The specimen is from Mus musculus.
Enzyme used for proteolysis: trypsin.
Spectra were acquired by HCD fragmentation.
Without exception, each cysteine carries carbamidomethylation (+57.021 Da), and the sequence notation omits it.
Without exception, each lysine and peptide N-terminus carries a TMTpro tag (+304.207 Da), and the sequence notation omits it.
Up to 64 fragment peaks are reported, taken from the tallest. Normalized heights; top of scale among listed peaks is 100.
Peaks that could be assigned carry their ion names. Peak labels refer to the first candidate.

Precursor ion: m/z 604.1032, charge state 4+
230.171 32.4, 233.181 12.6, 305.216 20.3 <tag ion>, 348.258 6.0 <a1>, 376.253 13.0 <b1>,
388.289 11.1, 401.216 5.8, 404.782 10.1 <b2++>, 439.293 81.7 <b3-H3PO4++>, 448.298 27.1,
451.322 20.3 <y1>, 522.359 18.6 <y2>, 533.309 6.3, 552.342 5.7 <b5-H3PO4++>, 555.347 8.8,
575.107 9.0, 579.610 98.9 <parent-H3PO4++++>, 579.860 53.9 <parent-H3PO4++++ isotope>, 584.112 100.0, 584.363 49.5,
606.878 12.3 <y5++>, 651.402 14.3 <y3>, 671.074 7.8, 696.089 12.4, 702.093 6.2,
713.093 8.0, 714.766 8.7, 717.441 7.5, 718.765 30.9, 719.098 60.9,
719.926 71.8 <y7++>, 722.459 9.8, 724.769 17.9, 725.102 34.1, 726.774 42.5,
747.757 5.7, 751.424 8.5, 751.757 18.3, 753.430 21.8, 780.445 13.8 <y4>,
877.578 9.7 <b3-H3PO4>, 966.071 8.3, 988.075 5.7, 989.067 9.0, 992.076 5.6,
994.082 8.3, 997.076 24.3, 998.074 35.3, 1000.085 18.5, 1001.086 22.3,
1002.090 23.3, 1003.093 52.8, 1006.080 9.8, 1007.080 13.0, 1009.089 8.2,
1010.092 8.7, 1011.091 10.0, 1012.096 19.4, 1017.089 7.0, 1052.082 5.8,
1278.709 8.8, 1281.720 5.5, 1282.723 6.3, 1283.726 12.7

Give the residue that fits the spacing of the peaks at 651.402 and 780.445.
Measured gap 129.043 versus residue mass 129.043: a match to glutamate (E).

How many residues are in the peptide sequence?
Number of residues: 10.

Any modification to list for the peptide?
Yes, it bears phosphorylation on S3.

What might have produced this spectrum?
AKS(+79.97)PEKEEAK
How sure: 99%